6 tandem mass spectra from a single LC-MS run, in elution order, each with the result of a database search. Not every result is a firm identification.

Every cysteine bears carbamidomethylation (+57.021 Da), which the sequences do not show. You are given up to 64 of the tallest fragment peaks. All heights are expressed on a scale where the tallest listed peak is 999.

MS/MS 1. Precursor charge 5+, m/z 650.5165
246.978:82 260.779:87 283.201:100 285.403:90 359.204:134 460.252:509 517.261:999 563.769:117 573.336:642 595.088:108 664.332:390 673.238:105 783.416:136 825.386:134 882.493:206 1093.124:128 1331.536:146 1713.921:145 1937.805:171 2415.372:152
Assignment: TLLKPDDVMDGVASM[Oxidation]IHEVGIEAM[Oxidation]FPDGTK [long shot, 25%]; or TLLKPDDVM[Oxidation]DGVASMIHEVGIEAM[Oxidation]FPDGTK [long shot, 20%]; or TLLKPDDVM[Oxidation]DGVASM[Oxidation]IHEVGIEAMFPDGTK [long shot, 15%]
Localization is not certain.
Marked peaks for the first candidate: y5 (517.261) | y6 (664.332) | b7 (783.416) | b8 (882.493)

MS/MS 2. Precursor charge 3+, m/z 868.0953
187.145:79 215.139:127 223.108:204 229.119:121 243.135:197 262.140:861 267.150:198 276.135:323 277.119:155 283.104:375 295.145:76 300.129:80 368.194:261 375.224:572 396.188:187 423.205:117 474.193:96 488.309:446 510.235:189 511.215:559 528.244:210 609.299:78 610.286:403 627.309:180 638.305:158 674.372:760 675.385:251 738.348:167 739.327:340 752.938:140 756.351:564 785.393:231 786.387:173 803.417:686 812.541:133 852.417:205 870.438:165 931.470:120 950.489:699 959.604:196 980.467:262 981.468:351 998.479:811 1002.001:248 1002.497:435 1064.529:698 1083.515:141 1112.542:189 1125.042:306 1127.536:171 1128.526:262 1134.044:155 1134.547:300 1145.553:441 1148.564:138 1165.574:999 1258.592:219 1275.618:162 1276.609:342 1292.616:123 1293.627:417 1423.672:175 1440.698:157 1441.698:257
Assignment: ANGADVDYRRLYAFYINYTIGF [toss-up, 60%]
Marked peaks: y2 (223.108) | b6-H2O (510.235) | b6-NH3 (511.215) | b6 (528.244) | b17²⁺ (1002.001) | b17²⁺+i (1002.497) | b18²⁺ (1083.515) | b19-H2O²⁺ (1125.042) | b19²⁺ (1134.044) | b19²⁺+i (1134.547)

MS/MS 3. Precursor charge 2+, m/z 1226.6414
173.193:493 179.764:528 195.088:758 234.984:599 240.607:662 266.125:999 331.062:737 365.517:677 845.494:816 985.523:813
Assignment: GHAFLSQTDTEVIAHLLEETLK [toss-up, 60%]
Marked peaks: b2 (195.088) | b3 (266.125) | y7 (845.494)

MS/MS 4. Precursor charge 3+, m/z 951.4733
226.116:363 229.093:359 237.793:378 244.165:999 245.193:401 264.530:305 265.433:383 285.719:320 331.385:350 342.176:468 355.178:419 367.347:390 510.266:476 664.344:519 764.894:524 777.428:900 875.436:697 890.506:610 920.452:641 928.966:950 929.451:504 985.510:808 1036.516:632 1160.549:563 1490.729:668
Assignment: GGHIDLAILGGMEVSQNGDLANWM[Oxidation]IPK [toss-up, 55%]
Marked peaks: y2 (244.165) | b7 (664.344) | b8 (777.428) | y7 (875.436) | b9 (890.506)

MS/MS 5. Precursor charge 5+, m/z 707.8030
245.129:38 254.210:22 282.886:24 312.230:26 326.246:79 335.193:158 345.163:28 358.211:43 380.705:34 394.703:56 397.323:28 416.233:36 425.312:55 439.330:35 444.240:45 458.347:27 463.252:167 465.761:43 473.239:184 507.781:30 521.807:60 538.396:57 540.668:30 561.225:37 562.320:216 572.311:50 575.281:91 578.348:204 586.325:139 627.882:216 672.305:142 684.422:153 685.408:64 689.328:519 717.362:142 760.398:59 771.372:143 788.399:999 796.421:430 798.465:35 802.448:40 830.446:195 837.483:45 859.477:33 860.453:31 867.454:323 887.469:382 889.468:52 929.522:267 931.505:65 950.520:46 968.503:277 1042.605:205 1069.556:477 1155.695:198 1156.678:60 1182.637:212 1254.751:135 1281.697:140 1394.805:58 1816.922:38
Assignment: KVESMNVVPFIDIMLVLLVIVLTTASFVQTSK [very likely, 90%]
Marked peaks: int PF (245.129) | int VIV (312.230) | int LVL (326.246) | y3 (335.193) | b6²⁺ (345.163) | int PFI (358.211) | b7²⁺ (394.703) | int VLLV (425.312) | int LVLL (439.330) | b4 (444.240) | y4 (463.252) | int PFID (473.239) | y5 (562.320) | b5 (575.281) | int PFIDI (586.325) | b6-NH3 (672.305) | b6 (689.328) | int PFIDIM (717.362) | a7 (760.398) | b7-NH3 (771.372) | b7 (788.399) | y7 (796.421) | a8 (859.477) | y8 (867.454) | b8 (887.469) | y9 (968.503) | y10 (1069.556) | y11 (1182.637) | y12 (1281.697) | y13 (1394.805)

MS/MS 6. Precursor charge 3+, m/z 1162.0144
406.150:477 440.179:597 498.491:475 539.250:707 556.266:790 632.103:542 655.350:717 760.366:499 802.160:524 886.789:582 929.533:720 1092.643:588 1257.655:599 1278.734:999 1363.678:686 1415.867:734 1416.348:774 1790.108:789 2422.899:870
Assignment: GDGLNVVPFIDIMLVLLAIVLSVSTFIAQGKIK [toss-up, 60%]
Marked peaks: b5-NH3 (440.179) | b6-NH3 (539.250) | b6 (556.266) | b7 (655.350) | y10 (1092.643) | y12 (1278.734)

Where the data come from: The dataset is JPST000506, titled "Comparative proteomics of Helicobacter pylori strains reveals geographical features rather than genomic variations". Sample conditions: organism: Helicobacter pylori. Digest: trypsin.